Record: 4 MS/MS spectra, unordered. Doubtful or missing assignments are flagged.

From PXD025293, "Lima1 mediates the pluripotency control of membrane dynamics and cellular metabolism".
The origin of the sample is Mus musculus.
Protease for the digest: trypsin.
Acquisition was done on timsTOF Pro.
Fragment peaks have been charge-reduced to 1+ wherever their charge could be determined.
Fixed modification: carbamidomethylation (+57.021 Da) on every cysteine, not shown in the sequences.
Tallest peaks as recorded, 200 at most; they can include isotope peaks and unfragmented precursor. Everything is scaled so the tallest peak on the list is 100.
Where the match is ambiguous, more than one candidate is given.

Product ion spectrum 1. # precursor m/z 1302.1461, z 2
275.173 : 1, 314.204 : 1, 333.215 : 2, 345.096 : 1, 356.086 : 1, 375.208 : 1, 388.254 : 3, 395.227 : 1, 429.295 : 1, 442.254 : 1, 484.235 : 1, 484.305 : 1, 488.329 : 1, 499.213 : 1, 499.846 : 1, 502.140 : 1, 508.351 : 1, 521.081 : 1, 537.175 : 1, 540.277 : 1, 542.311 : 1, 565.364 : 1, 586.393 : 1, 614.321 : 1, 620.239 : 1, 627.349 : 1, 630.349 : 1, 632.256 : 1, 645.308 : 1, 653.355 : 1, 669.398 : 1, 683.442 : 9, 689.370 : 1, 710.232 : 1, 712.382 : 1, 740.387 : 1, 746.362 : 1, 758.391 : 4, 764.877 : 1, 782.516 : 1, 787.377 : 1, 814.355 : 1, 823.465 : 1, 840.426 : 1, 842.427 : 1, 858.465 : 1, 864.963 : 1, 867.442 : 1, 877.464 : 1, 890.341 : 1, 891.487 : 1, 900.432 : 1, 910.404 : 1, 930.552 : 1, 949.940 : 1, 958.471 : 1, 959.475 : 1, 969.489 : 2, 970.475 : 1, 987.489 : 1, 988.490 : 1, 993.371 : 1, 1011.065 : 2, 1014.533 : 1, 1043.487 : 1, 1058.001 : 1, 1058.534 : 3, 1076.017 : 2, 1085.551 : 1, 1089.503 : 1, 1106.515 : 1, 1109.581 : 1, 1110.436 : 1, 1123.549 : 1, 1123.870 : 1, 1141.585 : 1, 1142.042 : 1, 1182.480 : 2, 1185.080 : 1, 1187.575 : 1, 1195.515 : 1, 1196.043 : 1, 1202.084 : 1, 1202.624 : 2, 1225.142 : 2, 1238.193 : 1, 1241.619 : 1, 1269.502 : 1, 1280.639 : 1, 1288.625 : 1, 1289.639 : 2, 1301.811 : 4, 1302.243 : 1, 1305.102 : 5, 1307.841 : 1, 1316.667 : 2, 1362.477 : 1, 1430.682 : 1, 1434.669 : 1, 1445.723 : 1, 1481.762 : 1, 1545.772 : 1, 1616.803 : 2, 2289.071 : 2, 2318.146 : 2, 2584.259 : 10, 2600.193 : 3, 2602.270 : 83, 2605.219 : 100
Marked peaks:
m/z 275.173: y3 +GAK
m/z 388.254: y4 +L
m/z 586.393: y6 +VV
m/z 683.442: y7 +P
m/z 782.516: y8 +V
m/z 1545.772: y14
m/z 1616.803: y15 +A
m/z 1202.084: y22++
m/z 314.204: b3 +SIL
m/z 542.311: b5 +ID
m/z 758.391: b7 +ES
m/z 987.489: b9 +TQ
m/z 1058.534: b10 +A
m/z 1288.625: b12 +TE
m/z 1481.762: y14-CH4SO
m/z 764.877: y14-NH3++
m/z 958.471: y18-NH3++
m/z 653.355: b6-H2O
m/z 740.387: b7-H2O
m/z 969.489: b9-H2O
m/z 970.475: b9-NH3
m/z 1141.585: b11-H2O
m/z 988.490: b9 13C
m/z 1289.639: b12 13C
Putative peptide: SILIDESTQATEPECM(ox)VPVVLGAK
ID confidence: 90%
Close rivals: none
Intensity explained: 12%

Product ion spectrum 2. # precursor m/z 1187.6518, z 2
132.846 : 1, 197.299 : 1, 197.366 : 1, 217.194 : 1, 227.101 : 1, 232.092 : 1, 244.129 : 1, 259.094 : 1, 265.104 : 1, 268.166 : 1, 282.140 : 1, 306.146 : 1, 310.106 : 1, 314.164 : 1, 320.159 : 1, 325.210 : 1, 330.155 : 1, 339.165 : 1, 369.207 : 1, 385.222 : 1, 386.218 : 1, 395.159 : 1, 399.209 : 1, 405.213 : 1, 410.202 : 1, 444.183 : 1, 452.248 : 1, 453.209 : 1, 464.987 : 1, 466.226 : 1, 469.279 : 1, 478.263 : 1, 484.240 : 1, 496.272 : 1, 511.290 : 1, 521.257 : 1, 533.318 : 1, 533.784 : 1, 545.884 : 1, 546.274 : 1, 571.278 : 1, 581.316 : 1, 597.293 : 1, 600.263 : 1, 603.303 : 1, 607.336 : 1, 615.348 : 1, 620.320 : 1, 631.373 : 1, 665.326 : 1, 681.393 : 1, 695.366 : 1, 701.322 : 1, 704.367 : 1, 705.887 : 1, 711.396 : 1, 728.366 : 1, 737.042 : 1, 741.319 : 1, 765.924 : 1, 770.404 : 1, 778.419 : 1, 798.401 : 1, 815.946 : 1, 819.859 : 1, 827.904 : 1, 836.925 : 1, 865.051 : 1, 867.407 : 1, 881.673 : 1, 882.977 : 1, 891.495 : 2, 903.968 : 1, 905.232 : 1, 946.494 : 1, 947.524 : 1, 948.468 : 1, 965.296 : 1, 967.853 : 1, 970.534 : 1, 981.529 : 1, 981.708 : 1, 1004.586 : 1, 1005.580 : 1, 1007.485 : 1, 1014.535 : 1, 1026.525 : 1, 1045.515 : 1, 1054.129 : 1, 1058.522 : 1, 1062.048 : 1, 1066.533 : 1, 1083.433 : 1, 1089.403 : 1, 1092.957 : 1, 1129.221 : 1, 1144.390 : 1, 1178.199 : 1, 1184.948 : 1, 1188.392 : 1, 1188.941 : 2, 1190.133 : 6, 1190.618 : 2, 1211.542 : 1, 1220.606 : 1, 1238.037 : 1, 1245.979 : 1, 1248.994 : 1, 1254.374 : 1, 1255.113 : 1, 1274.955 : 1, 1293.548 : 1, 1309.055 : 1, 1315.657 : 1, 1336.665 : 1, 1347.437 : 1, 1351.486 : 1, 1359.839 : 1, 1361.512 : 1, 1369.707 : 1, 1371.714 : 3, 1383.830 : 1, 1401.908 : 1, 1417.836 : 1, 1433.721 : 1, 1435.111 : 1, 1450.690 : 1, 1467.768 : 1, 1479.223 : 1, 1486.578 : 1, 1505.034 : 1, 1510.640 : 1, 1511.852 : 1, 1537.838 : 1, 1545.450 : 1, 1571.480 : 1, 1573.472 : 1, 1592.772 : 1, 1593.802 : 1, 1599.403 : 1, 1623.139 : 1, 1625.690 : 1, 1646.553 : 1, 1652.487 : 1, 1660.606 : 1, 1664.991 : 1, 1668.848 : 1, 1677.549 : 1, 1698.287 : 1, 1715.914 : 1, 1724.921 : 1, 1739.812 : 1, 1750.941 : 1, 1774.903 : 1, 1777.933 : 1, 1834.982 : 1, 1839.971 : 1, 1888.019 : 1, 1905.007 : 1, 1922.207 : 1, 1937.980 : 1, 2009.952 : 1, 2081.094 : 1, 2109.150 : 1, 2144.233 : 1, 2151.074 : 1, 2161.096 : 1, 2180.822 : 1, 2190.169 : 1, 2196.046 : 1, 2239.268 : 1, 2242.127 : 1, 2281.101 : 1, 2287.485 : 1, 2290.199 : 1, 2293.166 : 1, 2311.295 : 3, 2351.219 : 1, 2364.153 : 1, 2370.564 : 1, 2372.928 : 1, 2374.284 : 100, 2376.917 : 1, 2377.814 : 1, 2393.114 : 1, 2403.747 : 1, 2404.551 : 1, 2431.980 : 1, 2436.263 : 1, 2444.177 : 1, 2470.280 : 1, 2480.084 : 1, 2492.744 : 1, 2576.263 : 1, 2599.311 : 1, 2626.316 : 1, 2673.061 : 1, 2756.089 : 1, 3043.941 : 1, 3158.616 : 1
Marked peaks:
m/z 399.209: y3 +SHR
m/z 2190.169: y19
m/z 405.213: b4
m/z 631.373: b6 +LL
m/z 778.419: b7 +M(ox)
m/z 891.495: b8 +L
m/z 1004.586: b9 +L
m/z 1839.971: y16-NH3
m/z 2239.268: y20-CH4SO
m/z 2374.284: precursor
m/z 1005.580: b9 13C
Putative peptide: ALYGLLM(ox)LLPQSSAFQLLSHR
ID confidence: 60%
Close rivals: none

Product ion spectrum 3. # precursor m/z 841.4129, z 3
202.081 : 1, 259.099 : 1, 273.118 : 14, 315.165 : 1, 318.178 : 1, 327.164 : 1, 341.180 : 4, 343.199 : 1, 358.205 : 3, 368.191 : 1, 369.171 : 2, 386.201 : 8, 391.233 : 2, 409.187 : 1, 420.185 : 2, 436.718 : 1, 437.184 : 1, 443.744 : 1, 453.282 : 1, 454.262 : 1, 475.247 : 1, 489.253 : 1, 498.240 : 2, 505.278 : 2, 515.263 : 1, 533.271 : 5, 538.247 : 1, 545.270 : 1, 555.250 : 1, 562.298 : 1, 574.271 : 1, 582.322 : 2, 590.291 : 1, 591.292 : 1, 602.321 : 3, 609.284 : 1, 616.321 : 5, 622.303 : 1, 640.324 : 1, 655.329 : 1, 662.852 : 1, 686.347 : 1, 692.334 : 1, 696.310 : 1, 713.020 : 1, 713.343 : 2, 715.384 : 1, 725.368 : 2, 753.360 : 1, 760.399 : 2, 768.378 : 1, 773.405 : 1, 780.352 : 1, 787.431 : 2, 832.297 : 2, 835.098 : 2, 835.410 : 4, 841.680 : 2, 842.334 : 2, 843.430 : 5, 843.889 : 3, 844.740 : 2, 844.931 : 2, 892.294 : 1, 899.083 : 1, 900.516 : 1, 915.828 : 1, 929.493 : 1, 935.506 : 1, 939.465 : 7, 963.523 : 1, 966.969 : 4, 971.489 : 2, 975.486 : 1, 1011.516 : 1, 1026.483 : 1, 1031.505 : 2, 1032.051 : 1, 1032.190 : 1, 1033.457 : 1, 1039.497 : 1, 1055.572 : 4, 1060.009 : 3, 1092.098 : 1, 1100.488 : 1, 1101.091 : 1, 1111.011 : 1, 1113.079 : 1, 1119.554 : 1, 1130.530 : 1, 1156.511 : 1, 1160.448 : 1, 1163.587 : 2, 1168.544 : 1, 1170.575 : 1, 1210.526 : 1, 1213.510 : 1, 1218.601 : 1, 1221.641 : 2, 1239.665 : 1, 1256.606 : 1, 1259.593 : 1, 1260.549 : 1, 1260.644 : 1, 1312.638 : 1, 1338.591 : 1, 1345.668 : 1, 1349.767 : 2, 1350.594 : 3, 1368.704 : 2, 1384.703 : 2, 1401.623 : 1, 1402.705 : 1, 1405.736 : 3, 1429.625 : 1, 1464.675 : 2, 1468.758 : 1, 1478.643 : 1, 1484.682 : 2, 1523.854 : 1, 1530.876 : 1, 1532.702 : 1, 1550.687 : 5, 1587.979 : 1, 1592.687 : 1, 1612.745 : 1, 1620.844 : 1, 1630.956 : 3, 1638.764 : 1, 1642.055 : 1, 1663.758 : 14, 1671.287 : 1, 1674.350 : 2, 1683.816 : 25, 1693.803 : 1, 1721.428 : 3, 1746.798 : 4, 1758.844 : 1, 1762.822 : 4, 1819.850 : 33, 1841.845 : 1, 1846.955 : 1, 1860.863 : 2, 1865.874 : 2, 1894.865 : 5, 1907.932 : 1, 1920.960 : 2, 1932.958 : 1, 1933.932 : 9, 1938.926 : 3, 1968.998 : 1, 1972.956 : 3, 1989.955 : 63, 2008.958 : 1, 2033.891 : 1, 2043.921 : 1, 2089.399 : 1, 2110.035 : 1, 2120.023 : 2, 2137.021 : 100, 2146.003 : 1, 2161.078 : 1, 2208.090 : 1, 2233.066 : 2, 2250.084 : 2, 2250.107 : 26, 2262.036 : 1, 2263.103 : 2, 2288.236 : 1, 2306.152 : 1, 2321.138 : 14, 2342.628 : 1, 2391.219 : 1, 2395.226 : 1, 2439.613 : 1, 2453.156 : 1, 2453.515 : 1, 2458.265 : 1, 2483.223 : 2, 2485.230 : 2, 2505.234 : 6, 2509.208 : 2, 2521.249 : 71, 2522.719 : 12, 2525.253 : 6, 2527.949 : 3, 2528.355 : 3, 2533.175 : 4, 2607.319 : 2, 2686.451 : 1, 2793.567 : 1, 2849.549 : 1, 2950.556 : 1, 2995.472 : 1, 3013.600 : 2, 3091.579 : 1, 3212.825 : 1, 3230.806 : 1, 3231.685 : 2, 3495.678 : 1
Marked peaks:
m/z 391.233: y3 +FPK
m/z 939.465: y8
m/z 1156.511: y10 +GC
m/z 1350.594: y12 +HG
m/z 1550.687: y14 +AE
m/z 1663.758: y15 +L
m/z 1762.822: y16 +V
m/z 1819.850: y17 +G
m/z 966.969: y18++ +L
m/z 1989.955: y19 +G
m/z 2137.021: y20 +F
m/z 2250.107: y21 +I
m/z 2321.138: y22 +A
m/z 202.081: b2 +SN
m/z 273.118: b3 +A
m/z 386.201: b4 +I
m/z 533.271: b5 +F
m/z 590.291: b6 +G
m/z 760.399: b8 +LG
m/z 753.360: y6-H2O
m/z 1060.009: y20-H2O++
m/z 2233.066: y21-NH3
m/z 368.191: b4-H2O
m/z 515.263: b5-H2O
m/z 686.347: b7-NH3
m/z 2262.036: b22-NH3
m/z 358.205: a4
m/z 505.278: a5
m/z 562.298: a6
m/z 835.410: precursor-H2O+++
m/z 318.178: int. IFG
m/z 696.310: int. PAQDHF
Putative peptide: SNAIFGLGVLAEHGGCPAQDHFPK
ID confidence: 99%
Close rivals: none
Intensity explained: 48%

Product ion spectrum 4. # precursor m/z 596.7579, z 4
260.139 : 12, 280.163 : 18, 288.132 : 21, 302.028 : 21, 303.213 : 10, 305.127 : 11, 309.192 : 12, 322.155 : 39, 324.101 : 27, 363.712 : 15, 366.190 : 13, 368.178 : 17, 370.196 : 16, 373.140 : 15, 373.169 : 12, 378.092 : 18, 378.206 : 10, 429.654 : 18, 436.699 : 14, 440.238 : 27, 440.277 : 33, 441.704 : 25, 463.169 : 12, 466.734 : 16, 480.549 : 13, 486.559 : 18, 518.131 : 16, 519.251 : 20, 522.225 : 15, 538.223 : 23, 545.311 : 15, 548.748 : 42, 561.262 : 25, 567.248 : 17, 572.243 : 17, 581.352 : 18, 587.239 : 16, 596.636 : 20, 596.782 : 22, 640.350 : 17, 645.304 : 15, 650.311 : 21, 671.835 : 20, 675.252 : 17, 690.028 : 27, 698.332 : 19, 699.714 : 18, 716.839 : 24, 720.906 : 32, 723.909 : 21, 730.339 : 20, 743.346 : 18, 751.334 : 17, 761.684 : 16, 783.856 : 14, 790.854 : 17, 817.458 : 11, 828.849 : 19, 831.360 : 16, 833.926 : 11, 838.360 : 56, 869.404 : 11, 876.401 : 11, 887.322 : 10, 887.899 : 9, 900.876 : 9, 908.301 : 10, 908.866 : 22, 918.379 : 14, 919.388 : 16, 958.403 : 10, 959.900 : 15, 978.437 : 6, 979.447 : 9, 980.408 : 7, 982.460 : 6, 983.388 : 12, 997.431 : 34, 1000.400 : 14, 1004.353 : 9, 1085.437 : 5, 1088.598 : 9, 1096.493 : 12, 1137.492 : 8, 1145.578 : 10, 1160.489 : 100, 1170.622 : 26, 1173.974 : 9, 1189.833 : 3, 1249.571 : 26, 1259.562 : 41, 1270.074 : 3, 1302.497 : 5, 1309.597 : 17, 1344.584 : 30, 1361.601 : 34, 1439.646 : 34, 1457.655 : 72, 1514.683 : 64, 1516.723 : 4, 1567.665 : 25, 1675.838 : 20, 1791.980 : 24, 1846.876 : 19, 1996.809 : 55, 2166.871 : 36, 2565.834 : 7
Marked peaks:
m/z 440.238: y4
m/z 441.704: y8++
m/z 997.431: y9 +D
m/z 1160.489: y10 +Y
m/z 1259.562: y11 +V
m/z 1457.655: y13 +PT
m/z 486.559: y13+++
m/z 1514.683: y14 +G
m/z 366.190: y3-NH3
m/z 980.408: y9-NH3
m/z 1096.493: y10-CH4SO
m/z 1439.646: y13-H2O
m/z 828.849: y15-H2O++
m/z 908.866: y16-H2O++
m/z 2166.871: y18-NH3
m/z 378.092: int. CCG
Putative peptide: VTWYCCGPTVYDASHM(ox)GHAR
ID confidence: 90%
Close rivals: none
Intensity explained: 26%